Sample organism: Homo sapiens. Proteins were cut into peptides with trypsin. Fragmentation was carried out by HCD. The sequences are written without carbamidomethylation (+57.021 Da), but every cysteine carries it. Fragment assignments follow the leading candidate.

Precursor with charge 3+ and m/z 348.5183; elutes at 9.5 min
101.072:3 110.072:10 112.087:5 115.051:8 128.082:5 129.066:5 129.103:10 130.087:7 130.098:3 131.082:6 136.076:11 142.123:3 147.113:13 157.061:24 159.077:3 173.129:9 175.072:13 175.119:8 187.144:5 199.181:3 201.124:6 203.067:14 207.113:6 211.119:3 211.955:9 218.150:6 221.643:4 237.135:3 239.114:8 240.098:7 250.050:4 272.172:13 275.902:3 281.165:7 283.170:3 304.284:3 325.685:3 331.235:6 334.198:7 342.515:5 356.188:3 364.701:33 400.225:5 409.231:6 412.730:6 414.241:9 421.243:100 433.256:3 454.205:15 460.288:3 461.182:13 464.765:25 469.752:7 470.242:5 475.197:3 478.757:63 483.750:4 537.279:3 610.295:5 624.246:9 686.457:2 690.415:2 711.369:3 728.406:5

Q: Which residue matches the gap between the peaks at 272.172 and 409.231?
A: The residue matching the gap of 137.059 is histidine (H), residue mass 137.059.

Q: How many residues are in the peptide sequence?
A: Number of residues: 8.

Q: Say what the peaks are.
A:
110.07 imm H
112.09 imm R-NH3
136.08 imm Y
175.07 a2
175.12 y1
203.07 b2
272.17 y2
281.17 y6³⁺
283.17 y4²⁺
342.52 precursor-H2O³⁺
356.19 y5-NH3²⁺
364.70 y5²⁺
409.23 y3
412.73 y6-NH3²⁺
421.24 y6²⁺
433.26 int(LYR)
469.75 y7-H2O²⁺
470.24 y7-NH3²⁺
478.76 y7²⁺
711.37 y5-NH3

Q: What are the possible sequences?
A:
#1 SDLYRHPR | 99%